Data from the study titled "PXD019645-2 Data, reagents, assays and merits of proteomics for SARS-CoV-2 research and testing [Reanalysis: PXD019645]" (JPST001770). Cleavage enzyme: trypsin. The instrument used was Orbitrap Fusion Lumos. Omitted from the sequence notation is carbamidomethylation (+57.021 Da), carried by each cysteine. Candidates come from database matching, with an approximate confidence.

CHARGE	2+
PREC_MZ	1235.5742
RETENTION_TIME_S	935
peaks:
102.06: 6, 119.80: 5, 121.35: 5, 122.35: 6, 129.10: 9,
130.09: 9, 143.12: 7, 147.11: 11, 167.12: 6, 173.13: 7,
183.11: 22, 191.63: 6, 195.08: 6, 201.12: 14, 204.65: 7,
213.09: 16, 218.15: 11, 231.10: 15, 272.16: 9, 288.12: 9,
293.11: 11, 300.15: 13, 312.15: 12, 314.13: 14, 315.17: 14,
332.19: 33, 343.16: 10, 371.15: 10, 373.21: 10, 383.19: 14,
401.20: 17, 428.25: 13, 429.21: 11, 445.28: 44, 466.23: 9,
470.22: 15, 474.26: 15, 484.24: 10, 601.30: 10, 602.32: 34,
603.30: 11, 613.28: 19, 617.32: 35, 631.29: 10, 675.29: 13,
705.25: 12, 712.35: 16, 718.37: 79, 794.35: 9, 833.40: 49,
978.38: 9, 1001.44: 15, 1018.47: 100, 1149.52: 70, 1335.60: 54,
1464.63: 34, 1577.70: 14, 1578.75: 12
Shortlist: {"VTETGLEYLEWMGQDTGDLNAK": "99%"}
Formula: C107H164N26O39S
Calculated mass: 2469.1370 Da
Precursor mass error: -1.3 ppm
Share of listed intensity explained: 75%
Measured neutral mass: 2469.134 Da
Peak annotations: imm(E) at 102.06; y1-H2O at 129.10; y1-NH3 at 130.09; y1 at 147.11; a2 at 173.13; b2-H2O at 183.11; b2 at 201.12; int. TE-H2O at 213.09; y2 at 218.15; int. TE at 231.10; int. TGL at 272.16; int. ETG at 288.12; int. EY at 293.11; int. GLE at 300.15; b3-H2O at 312.15; y3-NH3 at 315.17; y3 at 332.19; int. DLN at 343.16; int. ETGL at 401.20; y4-NH3 at 428.25; int. LEW at 429.21; y4 at 445.28; b5-H2O at 470.22; y6 at 617.32; b7-H2O at 712.35; y7 at 718.37; y8 at 833.40; y10-NH3 at 1001.44; y10 at 1018.47; y11 at 1149.52; y12 at 1335.60; y13 at 1464.63; y14 at 1577.70